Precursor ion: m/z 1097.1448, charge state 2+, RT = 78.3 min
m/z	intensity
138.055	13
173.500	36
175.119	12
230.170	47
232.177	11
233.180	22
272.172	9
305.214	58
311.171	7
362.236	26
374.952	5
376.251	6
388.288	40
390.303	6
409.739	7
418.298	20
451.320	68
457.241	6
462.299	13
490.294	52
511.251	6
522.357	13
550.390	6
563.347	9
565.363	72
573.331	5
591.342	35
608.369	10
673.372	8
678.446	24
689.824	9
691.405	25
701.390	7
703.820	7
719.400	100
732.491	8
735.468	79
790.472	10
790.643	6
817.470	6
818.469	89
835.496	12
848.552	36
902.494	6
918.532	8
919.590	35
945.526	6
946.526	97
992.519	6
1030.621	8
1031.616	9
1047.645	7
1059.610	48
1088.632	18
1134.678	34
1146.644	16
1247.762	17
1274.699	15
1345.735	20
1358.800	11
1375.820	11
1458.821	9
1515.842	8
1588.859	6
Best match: [TMTpro]-GQTQVQISQALGLNK[TMTpro] [0.99]
Modifications: a TMTpro tag on the N-terminus and a TMTpro tag on K15
Error: -1.1 ppm
Explained intensity: 75%
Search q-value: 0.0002
Protein: Serpin family B member 9 (Serpinb9, A0A8I6A0T8)
Observed mass: 2192.275 Da
Fragment assignments: 305.214 -> tag ion, 362.236 -> b1, 451.320 -> y1, 457.241 -> internal-QTQV, 462.299 -> a2, 490.294 -> b2, 563.347 -> a3, 565.363 -> y2, 573.331 -> b3-H2O, 591.342 -> b3, 678.446 -> y3, 691.405 -> a4, 701.390 -> b4-H2O, 719.400 -> b4, 735.468 -> y4, 790.472 -> a5, 818.469 -> b5, 848.552 -> y5, 918.532 -> a6, 919.590 -> y6, 946.526 -> b6, 1030.621 -> y7-NH3, 1031.616 -> a7, 1047.645 -> y7, 1059.610 -> b7, 1088.632 -> precursor-NH3++, 1134.678 -> y8, 1146.644 -> b8, 1247.762 -> y9, 1274.699 -> b9, 1345.735 -> b10, 1358.800 -> y10-NH3, 1375.820 -> y10, 1458.821 -> b11, 1515.842 -> b12

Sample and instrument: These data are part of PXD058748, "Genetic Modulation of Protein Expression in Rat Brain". The biological source of the sample is Rattus norvegicus. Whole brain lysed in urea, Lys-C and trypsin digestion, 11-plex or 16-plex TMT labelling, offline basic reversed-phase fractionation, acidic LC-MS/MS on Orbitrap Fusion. Sample conditions: material: whole brain. The sample was digested using trypsin. Note that the data were acquired on Orbitrap Fusion with HCD fragmentation.